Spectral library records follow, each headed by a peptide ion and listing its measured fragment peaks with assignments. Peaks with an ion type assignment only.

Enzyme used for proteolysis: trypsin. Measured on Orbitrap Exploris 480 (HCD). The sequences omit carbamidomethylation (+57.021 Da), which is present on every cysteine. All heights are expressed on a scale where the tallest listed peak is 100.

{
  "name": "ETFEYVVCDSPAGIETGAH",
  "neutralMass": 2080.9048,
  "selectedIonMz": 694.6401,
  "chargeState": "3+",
  "masses": [120.079, 133.042, 136.075, 141.102, 156.076, 169.096, 203.063, 226.117, 260.106, 276.063, 277.116, 284.131, 360.154, 363.096, 385.182, 426.710, 489.192, 496.215, 514.221, 652.258, 670.269, 684.324, 755.363, 769.343, 852.411, 939.433, 1054.474],
  "heights": [100, 36, 52, 23, 58, 24, 13, 19, 21, 41, 16, 14, 21, 20, 34, 67, 24, 13, 39, 18, 24, 68, 44, 34, 90, 21, 18],
  "label": ["immonium F", "immonium C(cam)", "immonium Y", "int PA-CO", "y1", "int PA", "int DS", "int PAG", "int VC", "int CD", "int FE", "y3", "b3-H2O", "int CDS", "y4", "y9++", "b4-H2O", "y5-H2O", "y5", "b5-H2O", "b5", "y7", "y8", "b6", "y9", "y10", "y11"]
}
Match probability: 99%